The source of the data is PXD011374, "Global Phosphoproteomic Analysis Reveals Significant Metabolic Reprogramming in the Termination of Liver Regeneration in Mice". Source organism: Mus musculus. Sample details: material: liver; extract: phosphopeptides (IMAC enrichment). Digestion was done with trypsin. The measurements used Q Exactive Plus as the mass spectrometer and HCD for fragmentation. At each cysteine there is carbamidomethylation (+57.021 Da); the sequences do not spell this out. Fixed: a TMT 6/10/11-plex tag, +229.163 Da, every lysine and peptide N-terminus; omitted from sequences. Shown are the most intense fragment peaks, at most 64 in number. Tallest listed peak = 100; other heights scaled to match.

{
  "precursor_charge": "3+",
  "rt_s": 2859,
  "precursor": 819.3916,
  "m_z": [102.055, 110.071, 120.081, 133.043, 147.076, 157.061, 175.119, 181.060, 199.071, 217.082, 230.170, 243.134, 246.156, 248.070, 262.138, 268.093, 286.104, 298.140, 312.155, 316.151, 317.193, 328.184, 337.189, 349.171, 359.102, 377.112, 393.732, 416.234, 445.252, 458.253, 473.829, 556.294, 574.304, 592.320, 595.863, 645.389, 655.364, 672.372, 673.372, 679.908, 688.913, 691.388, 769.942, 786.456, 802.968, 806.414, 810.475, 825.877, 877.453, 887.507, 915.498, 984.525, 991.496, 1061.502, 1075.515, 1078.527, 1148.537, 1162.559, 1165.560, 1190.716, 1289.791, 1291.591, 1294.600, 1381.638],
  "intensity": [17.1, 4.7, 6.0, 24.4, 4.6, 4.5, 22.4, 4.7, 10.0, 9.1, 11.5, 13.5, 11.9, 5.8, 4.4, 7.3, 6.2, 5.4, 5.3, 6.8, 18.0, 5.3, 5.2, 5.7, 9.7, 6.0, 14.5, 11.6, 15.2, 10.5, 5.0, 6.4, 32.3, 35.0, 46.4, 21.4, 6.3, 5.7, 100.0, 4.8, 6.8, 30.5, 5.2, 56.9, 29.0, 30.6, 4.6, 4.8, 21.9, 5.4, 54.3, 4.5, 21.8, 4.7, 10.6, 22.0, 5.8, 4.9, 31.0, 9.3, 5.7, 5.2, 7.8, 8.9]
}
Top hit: ADGTVLECSESSNADVFQAAR [0.99]
Mods: only the fixed ones; Chemical formula: C98[13C]4H163N28[15N]O39S; Calculated monoisotopic mass: 2455.1488 Da; Error: +1.7 ppm; Matched intensity: 72%; Source protein: L-gulonolactone oxidase (Gulo, P58710)
What each peak is:
y1 175.119
y2 246.156
y3 317.193
y4 445.252
y5 592.320
y6 691.388
y7 806.414
y8 877.453
y9 991.496
y10 1078.527
y11 1165.560
y12 1294.600
y13 1381.638
b2 416.234
b4 574.304
b5 673.372
b6 786.456
b7 915.498
b9 1162.559
y10-NH3 1061.502
y11-NH3 1148.537
b4-H2O 556.294
b5-H2O 655.364
a7 887.507
internal-SE-H2O 199.071
internal-SE 217.082
internal-LE 243.134
internal-CS 248.070
internal-ECS-H2O 359.102
internal-ECS 377.112
immonium E 102.055
immonium F 120.081
immonium C(cam) 133.043
cleaved tag 230.170